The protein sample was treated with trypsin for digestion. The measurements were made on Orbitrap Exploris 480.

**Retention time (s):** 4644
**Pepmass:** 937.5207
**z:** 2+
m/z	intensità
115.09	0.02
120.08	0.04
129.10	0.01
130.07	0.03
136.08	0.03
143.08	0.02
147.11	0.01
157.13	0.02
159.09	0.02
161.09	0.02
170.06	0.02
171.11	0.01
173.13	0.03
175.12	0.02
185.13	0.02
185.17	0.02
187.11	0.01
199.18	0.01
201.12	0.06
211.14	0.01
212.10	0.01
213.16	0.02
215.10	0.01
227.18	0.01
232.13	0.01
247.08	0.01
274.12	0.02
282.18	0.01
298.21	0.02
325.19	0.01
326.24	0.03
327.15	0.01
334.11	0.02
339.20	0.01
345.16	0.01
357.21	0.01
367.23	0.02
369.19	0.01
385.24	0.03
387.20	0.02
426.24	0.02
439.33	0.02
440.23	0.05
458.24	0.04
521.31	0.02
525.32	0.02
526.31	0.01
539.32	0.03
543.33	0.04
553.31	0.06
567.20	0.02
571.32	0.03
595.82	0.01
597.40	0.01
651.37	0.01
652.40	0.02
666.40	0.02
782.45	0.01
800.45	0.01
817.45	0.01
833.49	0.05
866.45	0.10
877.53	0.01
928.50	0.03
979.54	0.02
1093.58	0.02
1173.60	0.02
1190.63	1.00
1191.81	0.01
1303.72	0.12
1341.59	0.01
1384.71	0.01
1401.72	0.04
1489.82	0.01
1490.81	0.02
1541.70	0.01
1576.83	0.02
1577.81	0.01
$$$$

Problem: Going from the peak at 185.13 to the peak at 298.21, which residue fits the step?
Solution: Taking the difference yields 113.08, in agreement with leucine or isoleucine (L/I), residue mass 113.08.

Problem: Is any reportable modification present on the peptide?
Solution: No modification to report.

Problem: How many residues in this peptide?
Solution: Residue count: 16.

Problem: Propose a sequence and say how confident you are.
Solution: ALLSWIPNLPYNAFVR
Conf.: high, 99%

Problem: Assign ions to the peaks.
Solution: 175.12 y1, 866.45 y7, 979.54 y8, 1093.58 y9, 1190.63 y10, 595.82 y10^2, 1303.72 y11, 1576.83 y13, 185.13 b2, 298.21 b3, 385.24 b4, 571.32 b5, 1173.60 y10-NH3, 367.23 b4-H2O, 553.31 b5-H2O, 666.40 b6-H2O, 157.13 a2, 543.33 a5, 173.13 internal-LS-CO, 199.18 internal-LL-CO, 201.12 internal-LS, 211.14 internal-IP, 212.10 internal-PN, 227.18 internal-LL, 274.12 internal-SW, 325.19 internal-IPN, 369.19 internal-LSW-H2O, 387.20 internal-LSW, 120.08 immonium F, 136.08 immonium Y, 159.09 immonium W

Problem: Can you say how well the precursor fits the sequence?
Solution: The expected m/z is 937.5198, making the error +1.0 ppm.

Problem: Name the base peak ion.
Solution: The peak at m/z 1190.63 is assigned to y10, which represents the last 10 residues (PNLPYNAFVR), charge 1+.

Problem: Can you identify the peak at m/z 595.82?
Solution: It is y10^2 at m/z 595.82: the last 10 residues (PNLPYNAFVR), charge 2+.

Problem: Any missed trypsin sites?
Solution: Count: 0.